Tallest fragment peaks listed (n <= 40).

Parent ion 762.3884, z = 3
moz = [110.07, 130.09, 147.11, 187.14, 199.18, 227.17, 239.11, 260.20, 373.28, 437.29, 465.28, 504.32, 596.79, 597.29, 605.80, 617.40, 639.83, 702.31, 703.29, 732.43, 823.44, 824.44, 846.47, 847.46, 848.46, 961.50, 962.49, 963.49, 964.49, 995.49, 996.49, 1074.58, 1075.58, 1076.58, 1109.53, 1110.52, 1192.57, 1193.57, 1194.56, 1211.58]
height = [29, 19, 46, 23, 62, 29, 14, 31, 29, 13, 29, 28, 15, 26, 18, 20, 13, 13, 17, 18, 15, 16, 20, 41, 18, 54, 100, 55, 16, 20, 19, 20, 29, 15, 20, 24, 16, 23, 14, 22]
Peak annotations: none
Likeliest peptide: unknown
Observed mass: 2284.143 Da

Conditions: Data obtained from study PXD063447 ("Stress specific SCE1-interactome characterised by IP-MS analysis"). The analysed material came from Arabidopsis thaliana. Experimental condition: material: root culture anti-GFP immunoprecipitate; genotype: pMDS1-SHR (GFP negative control line). Proteins were proteolysed with trypsin. Acquisition instrument: Q Exactive. Fragment tolerance: 0.5 m/z.